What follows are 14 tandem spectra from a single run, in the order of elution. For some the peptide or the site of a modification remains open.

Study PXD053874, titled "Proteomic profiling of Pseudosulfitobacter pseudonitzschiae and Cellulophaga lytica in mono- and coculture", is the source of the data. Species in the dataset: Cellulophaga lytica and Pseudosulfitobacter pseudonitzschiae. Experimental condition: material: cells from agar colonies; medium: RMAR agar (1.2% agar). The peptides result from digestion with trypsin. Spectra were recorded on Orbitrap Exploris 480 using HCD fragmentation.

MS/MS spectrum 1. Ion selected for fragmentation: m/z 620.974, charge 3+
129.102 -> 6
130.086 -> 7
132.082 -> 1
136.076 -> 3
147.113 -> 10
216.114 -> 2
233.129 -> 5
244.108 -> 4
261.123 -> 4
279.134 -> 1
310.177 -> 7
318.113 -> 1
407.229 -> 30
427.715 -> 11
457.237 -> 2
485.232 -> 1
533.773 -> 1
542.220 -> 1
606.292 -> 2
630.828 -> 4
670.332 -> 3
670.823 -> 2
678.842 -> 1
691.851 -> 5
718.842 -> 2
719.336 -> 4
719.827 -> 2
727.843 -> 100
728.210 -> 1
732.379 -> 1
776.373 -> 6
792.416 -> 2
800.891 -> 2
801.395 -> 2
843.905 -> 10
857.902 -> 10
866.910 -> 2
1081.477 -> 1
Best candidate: GWLEDRRPASNGDPYK
Est. probability: 0.90
Formula: C81H121N25O26; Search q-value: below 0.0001
Peaks accounted for: 129.102 y_1-H2O, 130.086 y_1-NH3, 136.076 imm Y, 147.113 y_1, 216.114 a_2, 233.129 int PY-CO, 244.108 b_2, 261.123 int PY, 310.177 y_2, 407.229 y_3, 457.237 b_7++, 542.220 int PASNGD, 630.828 y_11++, 670.332 b_12++, 718.842 b_13-H2O++, 719.336 b_13-NH3++, 727.843 b_13++, 776.373 b_14++, 800.891 y_14-NH3++, 801.395 y_14-NH3++ isotope, 857.902 b_15++

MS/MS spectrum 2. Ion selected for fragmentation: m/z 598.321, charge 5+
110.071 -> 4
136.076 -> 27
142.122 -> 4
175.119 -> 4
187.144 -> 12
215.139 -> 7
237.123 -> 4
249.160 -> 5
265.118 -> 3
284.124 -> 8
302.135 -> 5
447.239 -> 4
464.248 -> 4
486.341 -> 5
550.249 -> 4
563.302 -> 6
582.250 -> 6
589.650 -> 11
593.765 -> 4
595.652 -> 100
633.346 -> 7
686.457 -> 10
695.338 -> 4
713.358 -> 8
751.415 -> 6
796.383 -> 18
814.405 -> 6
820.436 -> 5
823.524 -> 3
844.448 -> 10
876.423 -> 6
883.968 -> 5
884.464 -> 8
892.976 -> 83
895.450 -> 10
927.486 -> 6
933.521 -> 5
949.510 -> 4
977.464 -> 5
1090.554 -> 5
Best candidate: LTNGKEVNAYIPGEGHNLQEHSIVLVR
Est. probability: 0.90
Formula: C131H211N39O41; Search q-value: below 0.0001
Peaks accounted for: 110.071 imm H, 136.076 imm Y, 175.119 y_1, 187.144 a_2, 215.139 b_2, 284.124 int PGE, 464.248 b_9++, 486.341 y_4, 563.302 y_15+++, 595.652 y_16+++, 633.346 y_17+++, 686.457 y_6, 751.415 y_13++, 844.448 y_15++, 883.968 y_16-H2O++, 884.464 y_16-NH3++, 892.976 y_16++, 927.486 b_9, 949.510 y_17++, 1090.554 b_10

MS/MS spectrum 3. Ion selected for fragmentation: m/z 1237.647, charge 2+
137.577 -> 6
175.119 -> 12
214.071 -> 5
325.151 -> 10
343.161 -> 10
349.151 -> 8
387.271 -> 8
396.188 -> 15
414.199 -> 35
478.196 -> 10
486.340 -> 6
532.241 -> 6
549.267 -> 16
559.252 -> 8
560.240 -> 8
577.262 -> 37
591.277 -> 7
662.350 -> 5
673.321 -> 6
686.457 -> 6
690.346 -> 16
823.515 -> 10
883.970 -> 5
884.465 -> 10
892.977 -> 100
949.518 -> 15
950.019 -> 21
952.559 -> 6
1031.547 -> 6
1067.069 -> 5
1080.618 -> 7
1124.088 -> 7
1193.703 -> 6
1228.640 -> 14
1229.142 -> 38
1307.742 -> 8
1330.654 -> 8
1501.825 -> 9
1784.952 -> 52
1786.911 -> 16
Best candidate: EVNAYIPGEGHNLQEHSIVLVR
Est. probability: 0.99
Formula: C109H172N32O34; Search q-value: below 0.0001
Peaks accounted for: 175.119 y_1, 325.151 b_3-H2O, 343.161 b_3, 349.151 int NAY, 387.271 y_3, 396.188 b_4-H2O, 414.199 b_4, 486.340 y_4, 549.267 a_5, 559.252 b_5-H2O, 560.240 b_5-NH3, 577.262 b_5, 662.350 a_6, 673.321 b_6-NH3, 686.457 y_6, 690.346 b_6, 823.515 y_7, 883.970 y_16-H2O++, 884.465 y_16-NH3++, 892.977 y_16++, 949.518 y_17++, 950.019 y_17++ isotope, 952.559 y_8, 1080.618 y_9, 1193.703 y_10, 1228.640 precursor-H2O++, 1229.142 precursor-H2O++ isotope, 1307.742 y_11, 1501.825 y_13, 1784.952 y_16

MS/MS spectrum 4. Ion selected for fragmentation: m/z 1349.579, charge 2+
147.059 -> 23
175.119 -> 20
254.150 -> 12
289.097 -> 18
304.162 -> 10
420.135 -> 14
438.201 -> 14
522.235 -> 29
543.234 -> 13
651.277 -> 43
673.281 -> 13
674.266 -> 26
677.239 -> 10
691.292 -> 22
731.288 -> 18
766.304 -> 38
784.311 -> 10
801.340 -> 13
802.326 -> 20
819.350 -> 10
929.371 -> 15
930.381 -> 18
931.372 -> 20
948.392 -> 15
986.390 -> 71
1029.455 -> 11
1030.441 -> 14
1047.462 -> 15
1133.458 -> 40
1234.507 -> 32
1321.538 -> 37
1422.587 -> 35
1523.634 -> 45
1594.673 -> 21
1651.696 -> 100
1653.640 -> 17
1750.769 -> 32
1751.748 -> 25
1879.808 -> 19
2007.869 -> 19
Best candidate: GTIC[+71.0371]NMGAEVGATTSTFGYDESMER
Est. probability: 0.90
Peaks accounted for: 175.119 y_1, 254.150 b_3-H2O, 289.097 int C[+71.0371]N, 304.162 y_2, 420.135 int C[+71.0371]NM, 522.235 y_4, 651.277 y_5, 673.281 b_6-H2O, 674.266 b_6-NH3, 691.292 b_6, 731.288 b_7-NH3, 766.304 y_6, 801.340 b_8-H2O, 802.326 b_8-NH3, 819.350 b_8, 929.371 y_7, 930.381 b_9-H2O, 931.372 b_9-NH3, 948.392 b_9, 986.390 y_8, 1029.455 b_10-H2O, 1030.441 b_10-NH3, 1047.462 b_10, 1133.458 y_9, 1234.507 y_10, 1321.538 y_11, 1422.587 y_12, 1523.634 y_13, 1594.673 y_14, 1651.696 y_15, 1750.769 y_16, 1879.808 y_17, 2007.869 y_19

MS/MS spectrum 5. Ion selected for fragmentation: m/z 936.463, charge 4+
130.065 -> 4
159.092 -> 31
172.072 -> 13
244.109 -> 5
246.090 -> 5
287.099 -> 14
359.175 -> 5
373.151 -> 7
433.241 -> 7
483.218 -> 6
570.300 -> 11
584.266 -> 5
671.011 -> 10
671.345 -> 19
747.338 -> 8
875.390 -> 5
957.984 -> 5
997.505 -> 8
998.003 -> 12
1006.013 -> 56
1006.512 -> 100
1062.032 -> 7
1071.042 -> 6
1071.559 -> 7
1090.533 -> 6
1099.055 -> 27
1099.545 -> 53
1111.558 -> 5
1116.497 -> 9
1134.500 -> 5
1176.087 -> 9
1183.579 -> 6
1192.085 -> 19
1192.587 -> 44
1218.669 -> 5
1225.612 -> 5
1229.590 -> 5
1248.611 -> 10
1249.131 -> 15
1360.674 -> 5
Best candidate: NGDPVTYQTGTIIWGEPGTNSQHAFFQLIHQGTK
Est. probability: 0.90
Formula: C168H248N46O52; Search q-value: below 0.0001
Peaks accounted for: 159.092 imm W, 172.072 b_2, 244.109 int WG, 287.099 b_3, 373.151 int WGE, 433.241 y_4, 483.218 b_5, 570.300 y_5, 584.266 b_6, 671.011 y_18+++, 671.345 y_18+++ isotope, 747.338 b_7, 875.390 b_8, 997.505 y_18-NH3++, 998.003 y_18-NH3++ isotope, 1006.013 y_18++, 1006.512 y_18++ isotope, 1090.533 y_20-NH3++, 1116.497 b_11-H2O, 1134.500 b_11, 1183.579 y_21-NH3++, 1192.085 y_21++, 1192.587 y_21++ isotope, 1218.669 y_10, 1229.590 b_12-H2O, 1360.674 b_13

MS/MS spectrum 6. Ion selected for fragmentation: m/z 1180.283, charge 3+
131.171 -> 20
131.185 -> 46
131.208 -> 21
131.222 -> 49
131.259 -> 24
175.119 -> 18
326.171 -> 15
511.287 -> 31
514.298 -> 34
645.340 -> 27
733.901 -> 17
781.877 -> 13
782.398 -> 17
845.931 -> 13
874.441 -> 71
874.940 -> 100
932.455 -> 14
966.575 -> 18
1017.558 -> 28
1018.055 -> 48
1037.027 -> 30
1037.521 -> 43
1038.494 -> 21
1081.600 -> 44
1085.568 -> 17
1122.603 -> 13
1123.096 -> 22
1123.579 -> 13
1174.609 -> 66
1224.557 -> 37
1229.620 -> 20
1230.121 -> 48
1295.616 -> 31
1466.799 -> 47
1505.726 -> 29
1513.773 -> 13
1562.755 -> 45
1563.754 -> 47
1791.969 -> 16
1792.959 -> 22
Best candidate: VGEGIVGRVVDTLGNPIDGKGPIAGETYEMPLER
Est. probability: 0.90
Formula: C154H252N42O51S; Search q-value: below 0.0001
Peaks accounted for: 175.119 y_1, 326.171 int PID, 511.287 int PIDGK, 514.298 y_4, 645.340 y_5, 733.901 b_15++, 781.877 y_14++, 845.931 y_15++, 874.441 y_16++, 874.940 y_16++ isotope, 966.575 b_10, 1017.558 b_21++, 1018.055 b_21++ isotope, 1037.027 y_19++, 1037.521 y_19++ isotope, 1038.494 y_8, 1081.600 b_11, 1174.609 precursor-NH3+++, 1224.557 y_10, 1229.620 y_23++, 1230.121 y_23++ isotope, 1466.799 b_15, 1505.726 y_13, 1562.755 y_14, 1563.754 y_14 isotope, 1791.969 b_18, 1792.959 b_18 isotope

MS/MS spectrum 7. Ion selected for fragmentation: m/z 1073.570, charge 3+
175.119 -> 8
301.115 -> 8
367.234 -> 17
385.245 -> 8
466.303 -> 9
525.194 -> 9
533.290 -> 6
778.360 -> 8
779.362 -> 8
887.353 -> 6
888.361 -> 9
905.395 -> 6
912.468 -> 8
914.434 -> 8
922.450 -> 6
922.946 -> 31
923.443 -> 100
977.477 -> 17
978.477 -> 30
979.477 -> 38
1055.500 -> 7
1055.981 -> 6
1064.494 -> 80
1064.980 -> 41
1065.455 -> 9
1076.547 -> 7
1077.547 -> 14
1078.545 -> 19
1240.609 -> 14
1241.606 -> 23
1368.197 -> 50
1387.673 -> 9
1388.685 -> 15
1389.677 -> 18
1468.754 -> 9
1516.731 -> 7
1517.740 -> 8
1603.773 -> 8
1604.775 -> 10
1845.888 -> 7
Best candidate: AVITVPAYFNDAQRQATKEAGEIAGLTVER
Est. probability: 0.60
Peaks accounted for: 175.119 y_1, 367.234 b_4-H2O, 385.245 b_4, 466.303 b_5-H2O, 1368.197 y_25++

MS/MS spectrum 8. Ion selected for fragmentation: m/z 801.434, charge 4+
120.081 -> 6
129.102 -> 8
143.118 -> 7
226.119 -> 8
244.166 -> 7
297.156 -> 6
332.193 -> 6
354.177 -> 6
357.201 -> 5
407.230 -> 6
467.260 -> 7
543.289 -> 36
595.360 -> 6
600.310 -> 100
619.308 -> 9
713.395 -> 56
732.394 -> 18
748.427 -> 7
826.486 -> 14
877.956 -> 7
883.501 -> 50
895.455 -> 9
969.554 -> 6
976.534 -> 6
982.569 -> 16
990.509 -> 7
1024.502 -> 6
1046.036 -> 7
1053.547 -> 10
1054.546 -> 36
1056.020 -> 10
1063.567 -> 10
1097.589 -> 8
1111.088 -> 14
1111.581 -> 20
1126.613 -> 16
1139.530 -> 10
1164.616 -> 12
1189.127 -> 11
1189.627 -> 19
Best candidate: KHM[Oxidation]GNKQLIDGLDFSLPPGGIVGVIGPNGAGK
Est. probability: 0.50
Lower-ranked matches: KHM[Oxidation]GNKQLIDGLDFSLPPGGVIGVIGPNGAGK - 0.05
Peaks accounted for, assuming the first: 120.081 imm F, 129.102 y_1-H2O, 332.193 y_4, 357.201 y_8++, 543.289 y_6, 600.310 y_7, 713.395 y_8
Probably co-isolated: AASLIKEIAGGDITSDIVELYPK/3 at m/z 801.77, with 244.166 y_2, 407.230 y_3, 748.427 y_6, 976.534 y_8, 1063.567 y_9, 1126.613 b_12, 1164.616 y_10

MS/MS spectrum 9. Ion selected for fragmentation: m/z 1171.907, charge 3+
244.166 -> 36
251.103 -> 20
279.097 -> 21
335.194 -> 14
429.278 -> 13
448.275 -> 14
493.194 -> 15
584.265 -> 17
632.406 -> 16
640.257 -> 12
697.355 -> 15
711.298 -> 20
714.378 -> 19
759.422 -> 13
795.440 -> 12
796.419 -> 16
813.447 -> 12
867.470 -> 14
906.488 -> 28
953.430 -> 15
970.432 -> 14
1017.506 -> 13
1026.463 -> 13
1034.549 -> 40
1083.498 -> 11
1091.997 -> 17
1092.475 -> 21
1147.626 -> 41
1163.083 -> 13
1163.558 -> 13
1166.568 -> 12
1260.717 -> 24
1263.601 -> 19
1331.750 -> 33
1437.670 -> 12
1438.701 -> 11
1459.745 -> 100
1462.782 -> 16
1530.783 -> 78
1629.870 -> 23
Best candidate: DYVDFAPDRIAC[+71.0371]QDATAQMALLQFMQAGKPK
Est. probability: 0.90
Peaks accounted for: 244.166 y_2, 251.103 a_2, 279.097 b_2, 429.278 y_4, 493.194 b_4, 640.257 b_5, 711.298 b_6, 759.422 y_7, 906.488 y_8, 953.430 b_17-H2O++, 1017.506 y_9-NH3, 1026.463 b_18++, 1034.549 y_9, 1091.997 b_19++, 1147.626 y_10, 1260.717 y_11, 1263.601 b_11, 1331.750 y_12, 1437.670 b_12, 1462.782 y_13
Probably co-isolated: TTLGNNLVAPDTNDWVALITSK/2 at m/z 1172.11, with 335.194 y_3, 448.275 y_4, 714.378 b_7, 813.447 b_8, 1459.745 y_13, 1530.783 y_14

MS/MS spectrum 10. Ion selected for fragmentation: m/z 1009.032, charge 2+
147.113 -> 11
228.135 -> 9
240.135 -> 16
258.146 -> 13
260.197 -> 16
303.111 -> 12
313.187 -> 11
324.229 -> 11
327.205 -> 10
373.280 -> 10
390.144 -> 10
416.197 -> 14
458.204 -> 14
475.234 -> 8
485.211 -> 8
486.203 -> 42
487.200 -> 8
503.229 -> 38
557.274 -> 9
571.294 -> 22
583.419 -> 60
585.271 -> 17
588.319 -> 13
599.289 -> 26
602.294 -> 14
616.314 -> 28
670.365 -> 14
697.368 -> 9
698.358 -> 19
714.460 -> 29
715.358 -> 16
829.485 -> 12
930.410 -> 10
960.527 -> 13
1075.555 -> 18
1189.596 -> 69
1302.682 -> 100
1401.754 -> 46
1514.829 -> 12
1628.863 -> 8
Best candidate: LSGMNLVINDMDMPLIIK
Est. probability: 0.99
Formula: C88H153N21O26S3; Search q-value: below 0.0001
Peaks accounted for: 147.113 y_1, 228.135 int NL, 240.135 b_3-H2O, 258.146 b_3, 260.197 y_2, 303.111 int GMN, 324.229 int PLI, 327.205 int NLV, 373.280 y_3, 390.144 int SGMN, 416.197 int GMNL, 475.234 a_5, 486.203 b_5-NH3, 503.229 b_5, 583.419 y_5, 588.319 a_6, 599.289 b_6-NH3, 616.314 b_6, 697.368 b_7-H2O, 698.358 b_7-NH3, 714.460 y_6, 829.485 y_7, 960.527 y_8, 1075.555 y_9, 1189.596 y_10, 1302.682 y_11, 1401.754 y_12, 1514.829 y_13, 1628.863 y_14

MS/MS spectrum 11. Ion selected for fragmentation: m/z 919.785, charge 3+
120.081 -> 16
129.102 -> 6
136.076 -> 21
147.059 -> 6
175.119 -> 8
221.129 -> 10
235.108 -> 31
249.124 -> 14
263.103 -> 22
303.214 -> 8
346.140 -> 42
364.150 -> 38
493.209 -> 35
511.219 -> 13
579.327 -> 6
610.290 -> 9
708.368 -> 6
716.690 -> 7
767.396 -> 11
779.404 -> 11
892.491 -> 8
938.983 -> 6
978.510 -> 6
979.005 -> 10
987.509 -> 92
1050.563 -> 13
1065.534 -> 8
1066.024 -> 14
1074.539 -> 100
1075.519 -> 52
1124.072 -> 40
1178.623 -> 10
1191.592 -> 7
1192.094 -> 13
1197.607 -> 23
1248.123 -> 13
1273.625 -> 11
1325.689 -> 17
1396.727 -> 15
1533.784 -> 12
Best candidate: DFTFVC[+71.0371]PTELHAFQSALAEFEKR
Est. probability: 0.90
Peaks accounted for: 120.081 imm F, 175.119 y_1, 221.129 int FT-CO, 235.108 a_2, 249.124 int FT, 263.103 b_2, 303.214 y_2, 346.140 b_3-H2O, 364.150 b_3, 493.209 b_4-H2O, 511.219 b_4, 579.327 y_4, 610.290 b_5, 708.368 y_5, 767.396 y_13++, 779.404 y_6, 892.491 y_7, 938.983 y_16++, 978.510 y_17-H2O++, 979.005 y_17-NH3++, 987.509 y_17++, 1050.563 y_9, 1065.534 y_18-H2O++, 1066.024 y_18-NH3++, 1074.539 y_18++, 1124.072 y_19++, 1178.623 y_10, 1197.607 y_20++, 1248.123 y_21++, 1325.689 y_11, 1396.727 y_12, 1533.784 y_13

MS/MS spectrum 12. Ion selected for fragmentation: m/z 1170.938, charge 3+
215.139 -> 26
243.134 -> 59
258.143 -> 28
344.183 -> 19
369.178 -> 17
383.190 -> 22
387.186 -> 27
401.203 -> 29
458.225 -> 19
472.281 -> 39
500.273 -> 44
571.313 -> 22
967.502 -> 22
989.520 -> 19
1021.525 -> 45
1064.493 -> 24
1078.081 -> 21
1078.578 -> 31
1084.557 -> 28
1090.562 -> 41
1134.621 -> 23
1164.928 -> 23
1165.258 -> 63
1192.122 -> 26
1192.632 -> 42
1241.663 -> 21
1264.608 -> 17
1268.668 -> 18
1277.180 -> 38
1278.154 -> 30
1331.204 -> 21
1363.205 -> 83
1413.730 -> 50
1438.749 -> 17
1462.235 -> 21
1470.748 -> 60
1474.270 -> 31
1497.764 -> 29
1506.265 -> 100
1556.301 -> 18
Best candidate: IETGVANTGDAVDIIGM[Oxidation]GAEKLASTITGVEMFRK
Est. probability: 0.90
Formula: C150H252N40O52S2; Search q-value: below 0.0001
Peaks accounted for: 215.139 a_2, 243.134 b_2, 258.143 int EK, 344.183 b_3, 383.190 b_4-H2O, 387.186 int ETGV, 401.203 b_4, 472.281 a_5, 500.273 b_5, 571.313 b_6, 967.502 y_8, 1021.525 y_19++, 1078.081 y_20++, 1078.578 y_20++ isotope, 1134.621 y_21++, 1164.928 precursor-H2O+++, 1165.258 precursor-NH3+++, 1192.122 y_22++, 1192.632 y_22++ isotope, 1241.663 y_23++, 1268.668 y_11, 1277.180 y_24++, 1331.204 y_26-CH4SO++, 1363.205 y_26++, 1413.730 y_27++, 1438.749 y_28-CH4SO++, 1462.235 y_28-NH3++, 1470.748 y_28++, 1474.270 y_29-CH4SO++, 1497.764 y_29-NH3++, 1506.265 y_29++

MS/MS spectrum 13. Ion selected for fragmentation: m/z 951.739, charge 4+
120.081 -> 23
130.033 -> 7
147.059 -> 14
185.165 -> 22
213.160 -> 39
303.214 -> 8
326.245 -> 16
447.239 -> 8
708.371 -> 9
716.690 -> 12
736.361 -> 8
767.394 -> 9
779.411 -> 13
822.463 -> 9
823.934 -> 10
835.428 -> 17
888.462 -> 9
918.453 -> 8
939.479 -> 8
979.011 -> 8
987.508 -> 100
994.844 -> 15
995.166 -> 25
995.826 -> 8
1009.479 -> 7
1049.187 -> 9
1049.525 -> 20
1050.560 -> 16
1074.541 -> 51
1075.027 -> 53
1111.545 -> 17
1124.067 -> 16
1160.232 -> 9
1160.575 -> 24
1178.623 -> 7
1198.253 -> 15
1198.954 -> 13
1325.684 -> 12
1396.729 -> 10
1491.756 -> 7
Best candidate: VLLFWYPKDFTFVC[+71.0371]PTELHAFQSALAEFEKR
Est. probability: 0.90
Peaks accounted for: 120.081 imm F, 185.165 a_2, 213.160 b_2, 303.214 y_2, 326.245 b_3, 447.239 int LFW, 708.371 y_5, 716.690 y_18+++, 767.394 y_13++, 779.411 y_6, 822.463 b_6, 823.934 y_14++, 888.462 y_15++, 979.011 y_17-NH3++, 987.508 y_17++, 994.844 y_25+++, 1049.187 y_26+++, 1049.525 y_26+++ isotope, 1050.560 y_9, 1074.541 y_18++, 1124.067 y_19++, 1160.232 y_28+++, 1160.575 y_28+++ isotope, 1178.623 y_10, 1325.684 y_11, 1396.729 y_12, 1491.756 y_25++

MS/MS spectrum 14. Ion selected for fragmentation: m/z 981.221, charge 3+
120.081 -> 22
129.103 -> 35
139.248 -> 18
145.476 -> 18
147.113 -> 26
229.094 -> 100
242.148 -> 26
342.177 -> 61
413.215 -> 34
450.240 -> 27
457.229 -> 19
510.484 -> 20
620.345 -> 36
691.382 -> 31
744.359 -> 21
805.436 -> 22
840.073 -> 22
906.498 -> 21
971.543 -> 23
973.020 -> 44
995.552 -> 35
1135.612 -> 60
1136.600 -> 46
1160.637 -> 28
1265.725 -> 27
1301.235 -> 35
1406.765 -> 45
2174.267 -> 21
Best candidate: NNIANSILIKVNQIGTLTETIAAVTMAK
Est. probability: 0.90
Formula: C128H225N35O41S; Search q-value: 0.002
Peaks accounted for: 129.103 y_1-H2O, 147.113 y_1, 229.094 b_2, 242.148 int QI, 342.177 b_3, 413.215 b_4, 450.240 y_4, 620.345 y_6, 691.382 y_7, 1135.612 y_11, 1406.765 y_14